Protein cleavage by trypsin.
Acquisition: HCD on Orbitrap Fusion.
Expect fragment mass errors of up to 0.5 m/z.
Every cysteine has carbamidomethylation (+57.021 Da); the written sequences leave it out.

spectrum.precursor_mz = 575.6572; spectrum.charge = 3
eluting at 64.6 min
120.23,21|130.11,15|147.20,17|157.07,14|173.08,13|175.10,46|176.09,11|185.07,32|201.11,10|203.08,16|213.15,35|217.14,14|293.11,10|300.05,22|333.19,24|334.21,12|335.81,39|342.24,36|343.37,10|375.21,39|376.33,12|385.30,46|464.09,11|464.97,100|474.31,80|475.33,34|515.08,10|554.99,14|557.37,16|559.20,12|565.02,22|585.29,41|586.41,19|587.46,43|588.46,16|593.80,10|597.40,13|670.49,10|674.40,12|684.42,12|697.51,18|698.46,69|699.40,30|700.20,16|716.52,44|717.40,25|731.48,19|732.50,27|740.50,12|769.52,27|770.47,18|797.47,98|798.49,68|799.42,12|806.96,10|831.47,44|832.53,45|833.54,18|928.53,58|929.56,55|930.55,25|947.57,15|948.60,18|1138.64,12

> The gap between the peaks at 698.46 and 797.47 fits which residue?
The residue mass of valine (V) is 99.07, which matches the gap of 99.01.

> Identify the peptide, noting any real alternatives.
LAERDIVPDEIVSIR, confident

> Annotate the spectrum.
{"a2 or y1-H2O": 157.07, "y1": 175.10, "b2": 185.07, "b5++": 293.11, "y3": 375.21, "y3 isotope": 376.33, "y8++": 464.97, "y4": 474.31, "y4 isotope": 475.33, "a5": 557.37, "b5": 585.29, "b5 isotope": 586.41, "y5": 587.46, "y5 isotope": 588.46, "y12-H2O++": 697.51, "b6": 698.46, "b6 isotope": 699.40, "y6": 716.52, "y6 isotope": 717.40, "b7": 797.47, "y7": 831.47, "y8": 928.53, "b10": 1138.64}

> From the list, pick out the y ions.
y1, y3, y4, y5, y6, y7 and y8.

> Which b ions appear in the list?
b2, b5, b6, b7 and b10.

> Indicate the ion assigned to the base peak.
The signal at m/z 464.97 corresponds to y8++, namely the last 8 residues (PDEIVSIR), charge 2+.